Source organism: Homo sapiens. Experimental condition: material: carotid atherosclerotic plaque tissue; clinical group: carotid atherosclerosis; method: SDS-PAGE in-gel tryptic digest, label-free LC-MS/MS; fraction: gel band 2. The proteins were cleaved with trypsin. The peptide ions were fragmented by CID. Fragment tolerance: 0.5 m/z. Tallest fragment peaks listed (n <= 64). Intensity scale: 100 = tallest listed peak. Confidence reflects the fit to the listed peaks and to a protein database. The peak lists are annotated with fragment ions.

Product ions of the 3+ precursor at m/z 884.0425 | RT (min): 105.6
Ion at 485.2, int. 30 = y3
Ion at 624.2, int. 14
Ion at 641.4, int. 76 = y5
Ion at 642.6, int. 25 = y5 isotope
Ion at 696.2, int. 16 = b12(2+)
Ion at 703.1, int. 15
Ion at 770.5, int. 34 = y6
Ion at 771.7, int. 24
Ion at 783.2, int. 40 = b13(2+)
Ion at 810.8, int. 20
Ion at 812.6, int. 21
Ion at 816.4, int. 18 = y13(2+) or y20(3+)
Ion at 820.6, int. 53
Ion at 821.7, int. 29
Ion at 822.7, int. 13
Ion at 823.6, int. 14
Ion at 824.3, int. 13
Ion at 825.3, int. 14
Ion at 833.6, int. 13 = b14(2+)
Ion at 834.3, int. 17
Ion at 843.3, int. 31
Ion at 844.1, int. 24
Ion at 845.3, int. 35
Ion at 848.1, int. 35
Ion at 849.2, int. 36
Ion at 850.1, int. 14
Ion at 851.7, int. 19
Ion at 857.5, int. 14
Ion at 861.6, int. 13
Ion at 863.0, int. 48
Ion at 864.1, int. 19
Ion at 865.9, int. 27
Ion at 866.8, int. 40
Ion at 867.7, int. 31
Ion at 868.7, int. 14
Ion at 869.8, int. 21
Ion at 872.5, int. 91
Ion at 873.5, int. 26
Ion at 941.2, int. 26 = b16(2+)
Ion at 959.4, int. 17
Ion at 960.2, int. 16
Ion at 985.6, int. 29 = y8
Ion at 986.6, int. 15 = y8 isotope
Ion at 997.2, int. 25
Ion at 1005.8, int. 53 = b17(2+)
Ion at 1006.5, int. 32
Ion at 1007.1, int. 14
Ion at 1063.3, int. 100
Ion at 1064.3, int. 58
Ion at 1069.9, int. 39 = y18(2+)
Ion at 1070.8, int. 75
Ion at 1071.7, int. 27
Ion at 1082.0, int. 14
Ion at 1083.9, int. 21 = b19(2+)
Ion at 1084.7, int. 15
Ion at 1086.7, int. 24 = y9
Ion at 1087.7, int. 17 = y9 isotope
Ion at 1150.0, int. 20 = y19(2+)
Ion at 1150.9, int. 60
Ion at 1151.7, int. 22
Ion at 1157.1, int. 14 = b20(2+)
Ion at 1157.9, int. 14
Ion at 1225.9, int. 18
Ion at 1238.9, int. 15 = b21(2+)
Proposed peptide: FGFC[Carbamidomethyl]PMAAHEEIC[Propionamide]TTNEGVM[Oxidation]YR
Conf.: 65%
Neutral mass: 2649.106 Da